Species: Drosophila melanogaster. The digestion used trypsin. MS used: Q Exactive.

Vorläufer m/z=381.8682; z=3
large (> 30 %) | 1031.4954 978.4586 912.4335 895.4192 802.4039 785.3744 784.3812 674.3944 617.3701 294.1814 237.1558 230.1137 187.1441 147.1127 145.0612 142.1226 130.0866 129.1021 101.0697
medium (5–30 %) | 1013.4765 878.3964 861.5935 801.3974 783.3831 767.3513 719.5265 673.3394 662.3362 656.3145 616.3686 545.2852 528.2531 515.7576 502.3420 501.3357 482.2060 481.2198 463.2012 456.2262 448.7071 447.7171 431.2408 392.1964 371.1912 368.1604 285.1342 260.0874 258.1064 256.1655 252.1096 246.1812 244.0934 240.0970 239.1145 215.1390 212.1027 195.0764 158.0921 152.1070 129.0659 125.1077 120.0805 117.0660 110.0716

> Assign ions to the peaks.
101.0697 (Imm-Q), 110.0716 (Imm-H), 120.0805 (Imm-F), 129.1021 (y1-H2O), 130.0866 (y1-NH3), 147.1127 (y1), 187.1441 (a2), 215.1390 (b2), 294.1814 (y2), 431.2408 (y3), 515.7576 (y8^2), 528.2531 (y4-NH3), 545.2852 (y4), 656.3145 (y5-NH3), 673.3394 (y5), 784.3812 (y6-NH3), 801.3974 (y6), 912.4335 (y7-NH3), 1013.4765 (y8-NH3)

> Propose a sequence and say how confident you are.
LTQQQNHFK, 0.99